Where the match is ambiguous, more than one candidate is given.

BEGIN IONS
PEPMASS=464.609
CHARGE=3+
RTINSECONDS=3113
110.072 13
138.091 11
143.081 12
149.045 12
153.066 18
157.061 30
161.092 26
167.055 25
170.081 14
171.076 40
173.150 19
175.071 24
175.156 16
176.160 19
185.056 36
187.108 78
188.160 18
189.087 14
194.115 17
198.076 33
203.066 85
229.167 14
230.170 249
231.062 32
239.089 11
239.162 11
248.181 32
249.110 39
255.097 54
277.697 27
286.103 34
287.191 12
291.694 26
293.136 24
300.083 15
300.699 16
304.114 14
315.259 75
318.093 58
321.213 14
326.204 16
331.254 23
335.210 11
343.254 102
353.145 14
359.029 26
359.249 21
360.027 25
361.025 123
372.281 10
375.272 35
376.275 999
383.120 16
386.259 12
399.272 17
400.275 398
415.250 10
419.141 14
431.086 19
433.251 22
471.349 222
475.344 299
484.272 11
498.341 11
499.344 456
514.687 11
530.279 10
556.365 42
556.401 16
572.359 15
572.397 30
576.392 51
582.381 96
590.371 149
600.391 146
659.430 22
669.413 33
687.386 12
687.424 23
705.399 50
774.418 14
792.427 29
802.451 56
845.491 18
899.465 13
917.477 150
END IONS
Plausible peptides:
1) (+229.16)-LGVTSDDVK(+229.16) (very high)
Mods: a TMT 6/10/11-plex tag on the N-terminus and a TMT 6/10/11-plex tag on K9
Chemical formula: C55[13C]8H108N12[15N]2O20
Explained intensity: 78%
Cleavages seen: 8 of 8
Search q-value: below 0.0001
Precursor neutral mass: 1390.805 Da
Order taken from the database: none
Annotation: 161.092 int TS-CO, 171.076 int TS-H2O, 175.071 int SD-CO, 185.056 int SD-H2O, 189.087 int TS, 203.066 int SD, 230.170 tag ion, 231.062 int DD, 286.103 int TSD-H2O, 300.083 int SDD-H2O, 304.114 int TSD, 315.259 a1, 318.093 int SDD, 343.254 b1, 359.249 y1-NH3, 372.281 a2, 376.275 y1, 400.275 b2, 419.141 int TSDD, 471.349 a3, 475.344 y2, 499.344 b3, 572.359 y3-H2O, 572.397 a4, 582.381 b4-H2O, 590.371 y3, 600.391 b4, 659.430 a5, 669.413 b5-H2O, 687.386 y4-H2O, 687.424 b5, 705.399 y4, 774.418 y5-H2O, 792.427 y5, 802.451 b6, 899.465 b7-H2O, 917.477 b7

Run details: Sample from Equus caballus. Conditions of this sample: strain: Warmblood; material: gluteus medius muscle; mixed groups: myofibrillar myopathy and control horses in one TMT10 set; extract: RIPA buffer protein extract, tryptic peptides. Enzymatic digestion was performed using trypsin. Data were collected on Q Exactive HF.